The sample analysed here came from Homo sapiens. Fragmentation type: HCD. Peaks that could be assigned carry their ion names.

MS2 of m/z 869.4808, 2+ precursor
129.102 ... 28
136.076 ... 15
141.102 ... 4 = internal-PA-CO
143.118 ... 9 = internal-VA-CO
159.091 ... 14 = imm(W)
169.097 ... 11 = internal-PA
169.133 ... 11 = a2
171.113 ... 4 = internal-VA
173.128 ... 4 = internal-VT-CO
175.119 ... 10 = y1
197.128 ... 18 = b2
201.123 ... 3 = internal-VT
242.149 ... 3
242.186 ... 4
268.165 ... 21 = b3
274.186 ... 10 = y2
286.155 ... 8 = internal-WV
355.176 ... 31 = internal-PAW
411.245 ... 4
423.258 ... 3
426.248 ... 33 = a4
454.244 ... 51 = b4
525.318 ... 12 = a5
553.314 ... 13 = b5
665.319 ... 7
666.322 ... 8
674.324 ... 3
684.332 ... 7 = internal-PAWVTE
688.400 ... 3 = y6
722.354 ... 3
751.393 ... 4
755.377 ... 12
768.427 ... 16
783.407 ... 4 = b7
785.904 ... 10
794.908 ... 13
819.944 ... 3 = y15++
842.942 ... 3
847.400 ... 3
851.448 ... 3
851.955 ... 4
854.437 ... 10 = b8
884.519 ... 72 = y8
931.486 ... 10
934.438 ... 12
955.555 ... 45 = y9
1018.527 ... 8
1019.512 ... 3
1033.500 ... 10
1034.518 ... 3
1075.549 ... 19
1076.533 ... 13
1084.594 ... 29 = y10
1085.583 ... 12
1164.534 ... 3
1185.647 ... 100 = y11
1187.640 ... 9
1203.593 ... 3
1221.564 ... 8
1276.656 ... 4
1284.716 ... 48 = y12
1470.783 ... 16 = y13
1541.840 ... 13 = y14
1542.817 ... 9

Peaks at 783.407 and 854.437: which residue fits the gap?
Gap 71.030: alanine (A), residue mass 71.037.

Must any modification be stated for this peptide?
Modifications to report: none.

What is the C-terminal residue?
R, that is, arginine.

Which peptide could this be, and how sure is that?
VPAWVTEAPVATLEVR (99%)

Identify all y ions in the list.
y1, y2, y6, y8, y9, y10, y11, y12, y13, y14 and y15.

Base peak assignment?
The ion y11 accounts for m/z 1185.647: the last 11 residues (TEAPVATLEVR), charge 1+.